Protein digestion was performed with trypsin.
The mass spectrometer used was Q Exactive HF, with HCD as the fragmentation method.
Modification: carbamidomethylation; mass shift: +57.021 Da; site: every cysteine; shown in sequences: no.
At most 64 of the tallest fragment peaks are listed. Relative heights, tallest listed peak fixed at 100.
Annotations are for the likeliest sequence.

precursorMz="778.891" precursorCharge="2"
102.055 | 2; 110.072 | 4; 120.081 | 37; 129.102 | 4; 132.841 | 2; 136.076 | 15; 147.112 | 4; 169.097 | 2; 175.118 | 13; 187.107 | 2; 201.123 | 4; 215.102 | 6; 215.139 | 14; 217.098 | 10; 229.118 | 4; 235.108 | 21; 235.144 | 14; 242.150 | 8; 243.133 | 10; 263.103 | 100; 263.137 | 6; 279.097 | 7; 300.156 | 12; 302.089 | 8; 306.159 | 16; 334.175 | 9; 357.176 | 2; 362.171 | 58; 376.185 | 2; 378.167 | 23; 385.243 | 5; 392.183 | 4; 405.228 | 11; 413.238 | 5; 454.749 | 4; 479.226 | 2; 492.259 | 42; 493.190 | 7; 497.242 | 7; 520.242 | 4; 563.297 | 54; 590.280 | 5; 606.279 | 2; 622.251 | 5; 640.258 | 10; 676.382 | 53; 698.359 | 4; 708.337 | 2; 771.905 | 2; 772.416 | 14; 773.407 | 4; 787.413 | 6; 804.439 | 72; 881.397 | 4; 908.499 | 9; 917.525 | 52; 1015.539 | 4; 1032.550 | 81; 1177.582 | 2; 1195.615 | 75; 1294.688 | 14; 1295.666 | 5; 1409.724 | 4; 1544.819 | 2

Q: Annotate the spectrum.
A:
175.118	y1
306.159	y2
405.228	y3
492.259	y4
563.297	y5
676.382	y6
804.439	y7
917.525	y8
1032.550	y9
1195.615	y10
1294.688	y11
263.103	b2
362.171	b3
640.258	b5
881.397	b7
787.413	y7-NH3
622.251	b5-H2O
235.108	a2
334.175	a3
169.097	int SV-H2O
187.107	int SV
201.123	int DL-CO
215.102	int DV
229.118	int DL
235.144	int VY-CO
242.150	int LQ
263.137	int VY
279.097	int YD
357.176	int DLQ
378.167	int DVY
392.183	int YDL
493.190	int DVYD
520.242	int YDLQ
120.081	imm. F
136.076	imm. Y

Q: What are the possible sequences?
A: {"FDVYDLQLASVMR": "99%"}

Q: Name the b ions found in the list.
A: b2, b3, b5 and b7.

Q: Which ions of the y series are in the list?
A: y1, y2, y3, y4, y5, y6, y7, y8, y9, y10 and y11.

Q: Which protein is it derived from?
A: AAA-ATPase At5g17760 (At5g17760, Q9FN75), residues 279 to 291; number of other genes with the same peptide: 3.